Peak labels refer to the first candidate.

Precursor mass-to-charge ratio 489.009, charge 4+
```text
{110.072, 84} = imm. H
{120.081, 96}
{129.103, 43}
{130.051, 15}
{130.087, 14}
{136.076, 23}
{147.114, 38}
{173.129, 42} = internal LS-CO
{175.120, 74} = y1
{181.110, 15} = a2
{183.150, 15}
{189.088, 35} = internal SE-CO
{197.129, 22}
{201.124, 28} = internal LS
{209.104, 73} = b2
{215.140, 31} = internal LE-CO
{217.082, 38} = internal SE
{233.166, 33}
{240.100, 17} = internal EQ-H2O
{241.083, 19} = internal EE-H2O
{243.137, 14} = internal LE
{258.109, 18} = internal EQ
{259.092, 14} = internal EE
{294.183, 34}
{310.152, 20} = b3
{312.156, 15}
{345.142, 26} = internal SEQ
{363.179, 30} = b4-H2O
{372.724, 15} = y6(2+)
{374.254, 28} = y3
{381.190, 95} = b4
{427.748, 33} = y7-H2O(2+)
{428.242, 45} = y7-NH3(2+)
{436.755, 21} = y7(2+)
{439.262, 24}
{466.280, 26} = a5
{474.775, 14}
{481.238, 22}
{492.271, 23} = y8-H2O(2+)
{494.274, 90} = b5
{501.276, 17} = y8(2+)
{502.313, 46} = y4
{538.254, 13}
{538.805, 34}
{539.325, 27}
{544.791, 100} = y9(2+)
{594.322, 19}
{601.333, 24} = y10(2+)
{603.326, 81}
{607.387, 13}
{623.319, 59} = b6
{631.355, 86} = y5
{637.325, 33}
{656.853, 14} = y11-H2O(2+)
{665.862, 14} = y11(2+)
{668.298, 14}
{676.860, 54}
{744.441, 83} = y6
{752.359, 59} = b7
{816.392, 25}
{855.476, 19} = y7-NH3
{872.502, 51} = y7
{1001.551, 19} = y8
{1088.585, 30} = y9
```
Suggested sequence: HATALEELSEQLEQAKR (secure, 99%)
Modified residues: none
Chemical formula: C82H137N25O30
Theoretical neutral mass: 1951.9963 Da
Share of listed intensity explained: 69%
Cleavages seen: 14 of 16
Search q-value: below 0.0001
Observed mass: 1952.007 Da

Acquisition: The sample was taken from Homo sapiens. The sample: material: integrin adhesion complexes from keratinocytes; time: 72 h culture; extract: DTBP-crosslinked integrin adhesion complex isolation, in-gel trypsin digestion. Peptides were produced with trypsin as the protease. Recorded on Q Exactive HF.